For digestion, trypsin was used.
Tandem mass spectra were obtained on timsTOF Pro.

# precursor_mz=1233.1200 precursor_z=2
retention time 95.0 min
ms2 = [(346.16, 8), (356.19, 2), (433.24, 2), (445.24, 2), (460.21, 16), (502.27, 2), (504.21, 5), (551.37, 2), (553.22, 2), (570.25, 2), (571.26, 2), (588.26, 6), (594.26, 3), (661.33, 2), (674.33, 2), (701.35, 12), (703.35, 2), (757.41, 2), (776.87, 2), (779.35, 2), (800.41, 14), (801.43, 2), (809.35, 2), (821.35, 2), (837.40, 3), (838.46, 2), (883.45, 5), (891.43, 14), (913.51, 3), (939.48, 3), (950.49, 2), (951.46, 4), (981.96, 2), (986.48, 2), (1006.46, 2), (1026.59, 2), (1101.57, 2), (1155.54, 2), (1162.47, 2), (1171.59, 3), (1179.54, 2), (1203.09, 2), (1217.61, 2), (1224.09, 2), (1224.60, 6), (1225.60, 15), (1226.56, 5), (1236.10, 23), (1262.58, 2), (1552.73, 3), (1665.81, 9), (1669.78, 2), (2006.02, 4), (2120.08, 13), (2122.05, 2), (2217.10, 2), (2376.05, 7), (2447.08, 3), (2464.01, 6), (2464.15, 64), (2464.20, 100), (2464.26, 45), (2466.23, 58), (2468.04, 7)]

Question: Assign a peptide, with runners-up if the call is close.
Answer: NEIM[Oxidation]VAPDKDYFLIVIQNPTE
Estimated probability: 99%

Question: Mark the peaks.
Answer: 346.16 (y3); 356.19 (int(IQN)); 460.21 (y4); 504.21 (b4); 570.25 (y5-H2O); 588.26 (y5); 674.33 (b6); 701.35 (y6); 776.87 (b13++); 800.41 (y7); 913.51 (y8); 939.48 (b16++); 950.49 (b9-CH4SO); 1026.59 (y9); 1224.09 (precursor-H2O++); 1224.60 (precursor-NH3++); 1552.73 (b13); 1665.81 (b14); 2006.02 (b17); 2120.08 (b18); 2217.10 (b19)